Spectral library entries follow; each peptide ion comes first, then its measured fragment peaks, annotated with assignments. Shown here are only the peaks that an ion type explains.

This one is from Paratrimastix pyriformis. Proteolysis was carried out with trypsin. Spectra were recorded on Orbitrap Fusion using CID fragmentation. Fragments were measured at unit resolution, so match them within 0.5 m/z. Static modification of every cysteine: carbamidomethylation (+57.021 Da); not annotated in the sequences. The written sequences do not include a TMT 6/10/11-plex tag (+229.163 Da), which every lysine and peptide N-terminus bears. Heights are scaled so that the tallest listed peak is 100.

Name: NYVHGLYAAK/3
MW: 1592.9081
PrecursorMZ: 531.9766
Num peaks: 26
358.22 4 y1-H2O
372.28 29 b4²⁺
376.21 21 y1
377.16 3 y1 13C
400.81 100 b5²⁺
447.29 45 y2
448.37 6 y2 13C
457.31 95 b6²⁺
494.88 9 y7²⁺
507.22 3 b2
518.32 45 y3
519.30 6 y3 13C
525.91 13 precursor-H2O³⁺
538.84 22 b7²⁺
574.33 55 b8²⁺
606.32 22 b3
607.39 3 b3 13C
609.84 20 b9²⁺
681.34 51 y4
682.49 7 y4 13C
743.29 9 b4
744.35 2 b4 13C
794.38 7 y5
795.33 1 y5 13C
851.49 14 y6
852.56 3 y6 13C
Probability correct: 99%

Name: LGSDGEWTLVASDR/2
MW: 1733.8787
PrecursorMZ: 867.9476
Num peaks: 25
315.26 7 a1
343.35 11 b1
377.17 5 y3
400.15 6 b2
431.20 5 y4-NH3
448.27 9 y4
487.19 10 b3
602.30 100 b4
603.27 39 b4 13C
660.30 6 y6
788.27 29 b6
789.39 18 b6 13C
859.35 65 precursor-H2O²⁺
947.44 21 y8
974.36 12 b7
975.52 8 b7 13C
1057.45 8 b8-H2O
1075.47 10 b8
1076.54 9 y9
1116.57 9 y10-NH3
1133.59 61 y10
1188.68 10 b9
1287.77 10 b10
1392.66 18 y13
1560.84 14 b13
Probability correct: 99%

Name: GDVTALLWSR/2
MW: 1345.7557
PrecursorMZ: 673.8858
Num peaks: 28
245.11 7 y2-NH3
262.24 7 y2
287.31 6 b1
402.21 83 b2
431.21 14 y3-NH3
448.25 11 y3
561.33 13 y4
562.15 2 y4 13C
584.46 8 b4-H2O
602.26 25 b4
645.40 11 a5
655.40 15 b5-H2O
656.29 8 b5-H2O 13C
664.89 74 precursor-H2O²⁺
745.48 14 y6
758.44 5 a6
786.38 79 b6
787.51 3 b6 13C
846.51 29 y7
871.56 4 a7
899.56 100 b7
900.69 7 b7 13C
927.50 5 y8-H2O
945.58 94 y8
1060.65 12 y9
1085.71 18 b8
1154.65 5 b9-H2O
1172.69 15 b9
Probability correct: 99%

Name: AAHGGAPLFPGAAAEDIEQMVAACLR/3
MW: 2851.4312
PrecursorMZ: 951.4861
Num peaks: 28
448.26 23 y3
449.44 9 y3 13C
452.99 15 b8²⁺
509.37 9 b3
519.16 49 y4
520.11 9 y4 13C
526.51 23 b9²⁺
590.26 48 y5
639.00 18 b12²⁺
674.54 22 b13²⁺
689.26 24 y6
690.16 12 y6 13C
694.25 9 b6
709.85 18 b14²⁺
820.36 8 y7
832.41 28 b16²⁺
888.49 47 b17²⁺
901.72 42 y17²⁺
1051.56 53 b9
1052.59 26 b9 13C
1077.50 12 y9
1082.89 30 b20²⁺
1132.28 49 b21²⁺
1168.08 100 b22²⁺
1305.73 9 y11
1434.79 13 y12
1435.76 14 y12 13C
1801.84 9 y17
Probability correct: 99%